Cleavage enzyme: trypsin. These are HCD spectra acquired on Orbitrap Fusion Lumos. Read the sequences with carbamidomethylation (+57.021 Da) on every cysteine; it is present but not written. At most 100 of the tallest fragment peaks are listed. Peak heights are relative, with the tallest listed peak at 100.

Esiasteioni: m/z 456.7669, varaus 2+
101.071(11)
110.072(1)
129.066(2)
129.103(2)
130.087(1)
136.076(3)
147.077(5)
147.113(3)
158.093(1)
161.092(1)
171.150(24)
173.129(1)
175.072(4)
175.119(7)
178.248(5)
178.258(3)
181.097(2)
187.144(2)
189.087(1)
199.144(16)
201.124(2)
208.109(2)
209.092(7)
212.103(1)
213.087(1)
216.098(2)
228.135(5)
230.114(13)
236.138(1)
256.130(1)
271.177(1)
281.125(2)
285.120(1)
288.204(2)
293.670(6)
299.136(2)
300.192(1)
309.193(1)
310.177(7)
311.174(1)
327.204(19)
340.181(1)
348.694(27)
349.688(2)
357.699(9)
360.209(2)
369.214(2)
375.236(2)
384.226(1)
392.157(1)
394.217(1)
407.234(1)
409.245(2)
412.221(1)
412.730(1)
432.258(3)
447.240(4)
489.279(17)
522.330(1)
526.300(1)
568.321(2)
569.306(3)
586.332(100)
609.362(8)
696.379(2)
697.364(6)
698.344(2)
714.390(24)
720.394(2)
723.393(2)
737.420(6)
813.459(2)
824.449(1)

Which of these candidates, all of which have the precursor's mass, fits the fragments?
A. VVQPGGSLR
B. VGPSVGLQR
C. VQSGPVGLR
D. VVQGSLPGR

A = VVQPGGSLR. Looking at matched b and y ions, we get 13 for A, 3 for B, 6 for C and 10 for D.

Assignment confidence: 0.99
Labelled peaks: immonium Q at 101.071; y1-NH3+ at 158.093; a2+ at 171.150; internal-SL-CO at 173.129; y1+ at 175.119; b2+ at 199.144; internal-SL at 201.124; internal-PGG at 212.103; internal-VQ at 228.135; y5-H2O++ at 236.138; y2-NH3+ at 271.177; y2+ at 288.204; y6++ at 293.670; internal-PGGS at 299.136; b3-H2O+ at 309.193; b3-NH3+ at 310.177; b3+ at 327.204; y7-H2O++ at 348.694; y7++ at 357.699; y3+ at 375.236; y8++ at 407.234; internal-PGGSL at 412.221; y4+ at 432.258; y5+ at 489.279; y6-H2O+ at 568.321; y6-NH3+ at 569.306; y6+ at 586.332; y7-H2O+ at 696.379; y7-NH3+ at 697.364; y7+ at 714.390; y8+ at 813.459